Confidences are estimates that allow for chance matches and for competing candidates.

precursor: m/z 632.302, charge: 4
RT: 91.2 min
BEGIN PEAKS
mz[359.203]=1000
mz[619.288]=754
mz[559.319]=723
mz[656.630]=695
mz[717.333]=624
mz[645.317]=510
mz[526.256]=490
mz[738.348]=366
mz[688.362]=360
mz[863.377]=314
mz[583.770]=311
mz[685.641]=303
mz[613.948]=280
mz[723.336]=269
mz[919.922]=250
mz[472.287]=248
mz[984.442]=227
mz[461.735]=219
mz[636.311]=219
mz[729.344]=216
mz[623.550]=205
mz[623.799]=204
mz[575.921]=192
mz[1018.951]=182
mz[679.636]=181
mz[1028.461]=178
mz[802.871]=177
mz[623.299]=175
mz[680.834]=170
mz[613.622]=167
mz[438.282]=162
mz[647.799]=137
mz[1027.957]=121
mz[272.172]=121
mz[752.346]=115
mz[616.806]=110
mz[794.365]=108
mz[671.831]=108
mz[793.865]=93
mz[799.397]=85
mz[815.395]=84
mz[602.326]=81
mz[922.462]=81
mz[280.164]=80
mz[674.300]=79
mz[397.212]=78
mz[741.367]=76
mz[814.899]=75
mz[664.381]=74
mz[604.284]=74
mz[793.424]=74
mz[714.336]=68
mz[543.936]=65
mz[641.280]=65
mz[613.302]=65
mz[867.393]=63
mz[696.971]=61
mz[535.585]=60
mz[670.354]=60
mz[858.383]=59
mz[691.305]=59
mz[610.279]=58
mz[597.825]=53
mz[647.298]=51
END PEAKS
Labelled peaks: 272.172: y2 +PR, 359.203: y3 +S, 472.287: y4 +L, 559.319: y5 +S, 280.164: y5++, 688.362: y6 +E, 616.806: y10++, 645.317: y11++ +G, 680.834: y12++ +A, 738.348: y13++ +D, 802.871: y14++ +E, 535.585: y14+++, 867.393: y15++ +E, 696.971: y18+++ +PEE, 438.282: b4, 664.381: b6 +PE, 793.424: b7 +E, 397.212: b7++, 922.462: b8 +E, 461.735: b8++, 526.256: b9++ +E, 583.770: b10++ +D, 619.288: b11++ +A, 647.799: b12++ +G, 863.377: b15++ +C(cam)RD, 575.921: b15+++, 919.922: b16++ +L, 613.622: b16+++, 984.442: b17++ +E, 656.630: b17+++, 1027.957: b18++ +S, 685.641: b18+++, 723.336: b19+++ +L, 752.346: b20+++ +S, 670.354: y6-H2O, 636.311: y11-H2O++, 671.831: y12-H2O++, 729.344: y13-H2O++, 793.865: y14-H2O++, 858.383: y15-H2O++, 610.279: b11-H2O++, 1018.951: b18-H2O++, 794.365: y14-H2O++ M+1, 1028.461: b18++ M+1
Leading candidate: RPLAPEEEEDAGC(cam)RDLESLSPR
Reliability: almost certain, 98%
Mods: carbamidomethylation on C13
Molecular formula: C103H168N32O40S
Calculated mass: 2525.1816 Da
Intensity explained: 80%
Bonds covered: 14 of 21
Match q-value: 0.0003
From protein: Protein FAM131B (Fam131b, Q3TY60)
Protein positions: 278-299

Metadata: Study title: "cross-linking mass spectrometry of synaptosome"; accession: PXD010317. Organism of origin: Mus musculus. Sample details: run type: fraction series; strain: C57BL/6; material: hippocampus; extract: synaptosome fraction; treatment: DSSO cross-linking; fraction: SCX fraction 18. Peptides were generated by digestion with trypsin. Run on LTQ Orbitrap Elite, fragmented with CID.